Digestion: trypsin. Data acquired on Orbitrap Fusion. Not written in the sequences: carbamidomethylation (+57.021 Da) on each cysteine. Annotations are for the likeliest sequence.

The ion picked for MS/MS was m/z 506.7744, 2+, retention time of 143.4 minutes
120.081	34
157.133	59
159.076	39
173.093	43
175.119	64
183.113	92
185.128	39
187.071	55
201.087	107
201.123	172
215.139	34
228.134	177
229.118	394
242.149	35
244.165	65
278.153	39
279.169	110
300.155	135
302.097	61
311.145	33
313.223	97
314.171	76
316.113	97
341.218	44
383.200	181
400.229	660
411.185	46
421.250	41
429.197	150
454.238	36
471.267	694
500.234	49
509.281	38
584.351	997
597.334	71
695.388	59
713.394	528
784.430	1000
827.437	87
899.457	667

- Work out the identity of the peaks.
  175.119 (y1 +R), 400.229 (y4 +PGA), 471.267 (y5 +A), 584.351 (y6 +L), 713.394 (y7 +E), 784.430 (y8 +A), 899.457 (y9 +D), 229.118 (b2 +LD), 300.155 (b3 +A), 429.197 (b4 +E), 383.200 (y4-NH3), 454.238 (y5-NH3), 695.388 (y7-H2O), 411.185 (b4-H2O), 201.123 (a2), 157.133 (int LA-CO), 159.076 (int DA-CO), 173.093 (int AE-CO), 185.128 (int LA), 187.071 (int DA), 201.087 (int AE), 314.171 (int AEL), 316.113 (int DAE)

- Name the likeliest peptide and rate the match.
  LDAELAPGAR
Estimated confidence: confident, 99%

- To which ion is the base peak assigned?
  Assignment for m/z 784.430: y8, i.e. the last 8 residues (AELAPGAR), charge 1+.